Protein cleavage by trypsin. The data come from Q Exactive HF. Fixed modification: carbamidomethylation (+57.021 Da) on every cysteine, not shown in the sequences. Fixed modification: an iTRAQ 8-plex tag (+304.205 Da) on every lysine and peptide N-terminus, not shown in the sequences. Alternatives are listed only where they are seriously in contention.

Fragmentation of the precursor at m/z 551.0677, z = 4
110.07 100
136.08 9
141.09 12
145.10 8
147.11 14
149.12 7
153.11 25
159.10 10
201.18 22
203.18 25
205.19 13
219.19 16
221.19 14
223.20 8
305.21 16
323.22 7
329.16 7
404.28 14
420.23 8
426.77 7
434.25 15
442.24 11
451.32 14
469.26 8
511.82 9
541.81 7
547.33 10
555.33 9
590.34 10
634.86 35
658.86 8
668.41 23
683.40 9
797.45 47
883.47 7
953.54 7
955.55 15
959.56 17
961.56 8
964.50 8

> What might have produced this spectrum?
VADKMDHLMTK
Match confidence: high

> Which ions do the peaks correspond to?
110.07 = H immonium, 797.45 = y8-H2O++, 634.86 = b6++, 305.21 = intact tag, 404.28 = b1, 451.32 = y1, 590.34 = b3, 683.40 = y3, 511.82 = b4++, 469.26 = b7+++

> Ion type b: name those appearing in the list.
b1, b3, b4, b6 and b7.

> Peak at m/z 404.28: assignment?
The m/z 404.28 peak is b1, meaning the first residue (V), charge 1+.